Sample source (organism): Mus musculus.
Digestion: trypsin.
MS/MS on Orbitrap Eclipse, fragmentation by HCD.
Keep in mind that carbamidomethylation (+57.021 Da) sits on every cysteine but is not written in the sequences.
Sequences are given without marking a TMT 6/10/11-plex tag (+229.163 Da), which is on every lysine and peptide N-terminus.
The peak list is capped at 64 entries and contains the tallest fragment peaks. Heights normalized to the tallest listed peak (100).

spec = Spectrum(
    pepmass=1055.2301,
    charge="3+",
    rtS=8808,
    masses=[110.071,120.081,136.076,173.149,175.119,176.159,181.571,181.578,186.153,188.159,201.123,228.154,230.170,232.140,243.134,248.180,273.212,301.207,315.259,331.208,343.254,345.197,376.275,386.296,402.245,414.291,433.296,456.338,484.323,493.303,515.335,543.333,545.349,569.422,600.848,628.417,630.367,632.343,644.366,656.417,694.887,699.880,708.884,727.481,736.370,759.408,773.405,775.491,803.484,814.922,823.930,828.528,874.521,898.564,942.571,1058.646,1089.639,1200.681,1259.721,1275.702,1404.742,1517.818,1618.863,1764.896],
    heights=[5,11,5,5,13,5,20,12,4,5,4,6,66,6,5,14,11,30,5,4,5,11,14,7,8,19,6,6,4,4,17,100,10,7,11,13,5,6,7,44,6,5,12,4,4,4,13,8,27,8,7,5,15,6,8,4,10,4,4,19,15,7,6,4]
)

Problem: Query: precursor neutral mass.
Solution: Using (m/z − 1.00728) × 3, the mass is 3162.668 Da.

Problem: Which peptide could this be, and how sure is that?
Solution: LRVTAQSTNSEETIEGEFNTVLLAVGR - 99%

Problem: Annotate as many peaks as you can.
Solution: imm F (120.08) | y1 (175.12) | intact tag (230.17) | y2 (232.14) | a1 (315.26) | y3 (331.21) | b1 (343.25) | y4 (402.25) | b7(2+) (493.30) | b9(2+) (600.85) | y6 (628.42) | b10(2+) (644.37) | b11-H2O(2+) (699.88) | b11(2+) (708.88) | y7 (727.48) | b12(2+) (773.41) | b13-H2O(2+) (814.92) | b13(2+) (823.93) | y8 (828.53) | b6 (898.56) | y9 (942.57) | y10 (1089.64) | b9 (1200.68) | y12 (1275.70) | y13 (1404.74) | y14 (1517.82) | y15 (1618.86)